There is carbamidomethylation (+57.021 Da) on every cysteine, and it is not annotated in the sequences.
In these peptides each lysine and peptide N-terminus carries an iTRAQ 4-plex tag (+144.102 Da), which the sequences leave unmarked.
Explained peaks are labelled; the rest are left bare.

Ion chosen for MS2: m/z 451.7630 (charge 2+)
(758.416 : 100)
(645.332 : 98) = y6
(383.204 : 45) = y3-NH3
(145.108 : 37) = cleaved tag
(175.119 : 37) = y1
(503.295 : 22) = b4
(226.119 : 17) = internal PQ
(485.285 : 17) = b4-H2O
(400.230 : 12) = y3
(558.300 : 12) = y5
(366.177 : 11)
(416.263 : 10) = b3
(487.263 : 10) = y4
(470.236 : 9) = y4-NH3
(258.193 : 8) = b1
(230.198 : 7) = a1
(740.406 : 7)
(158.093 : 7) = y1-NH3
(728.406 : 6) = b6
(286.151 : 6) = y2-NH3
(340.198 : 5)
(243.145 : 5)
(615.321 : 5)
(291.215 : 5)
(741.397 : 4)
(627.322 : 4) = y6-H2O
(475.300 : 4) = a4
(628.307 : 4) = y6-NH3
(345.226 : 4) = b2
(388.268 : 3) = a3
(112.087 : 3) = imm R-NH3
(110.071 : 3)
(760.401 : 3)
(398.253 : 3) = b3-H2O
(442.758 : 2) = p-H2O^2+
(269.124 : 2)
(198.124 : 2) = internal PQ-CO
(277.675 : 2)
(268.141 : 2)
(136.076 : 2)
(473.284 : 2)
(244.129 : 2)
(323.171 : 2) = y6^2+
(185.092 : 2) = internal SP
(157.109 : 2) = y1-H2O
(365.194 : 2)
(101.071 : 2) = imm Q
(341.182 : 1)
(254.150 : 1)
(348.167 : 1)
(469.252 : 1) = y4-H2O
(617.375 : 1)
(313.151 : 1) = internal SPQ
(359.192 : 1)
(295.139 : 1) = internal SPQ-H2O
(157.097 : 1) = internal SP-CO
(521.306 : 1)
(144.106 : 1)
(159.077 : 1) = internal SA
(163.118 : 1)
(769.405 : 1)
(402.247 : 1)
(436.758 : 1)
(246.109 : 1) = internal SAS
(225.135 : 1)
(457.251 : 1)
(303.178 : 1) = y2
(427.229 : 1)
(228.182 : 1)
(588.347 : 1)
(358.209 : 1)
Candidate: ISASPQR - very strong
PTMs: only the fixed ones
Theoretical neutral mass: 901.5103 Da
Matched intensity: 69%
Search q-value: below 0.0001
Observed mass: 901.511 Da

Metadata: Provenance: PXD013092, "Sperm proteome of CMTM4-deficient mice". The sample was obtained from Mus musculus. The sample: material: sperm; itraq mix: Cmtm4 knockout and wild type. Enzyme: trypsin. The mass spectrometer was Q Exactive.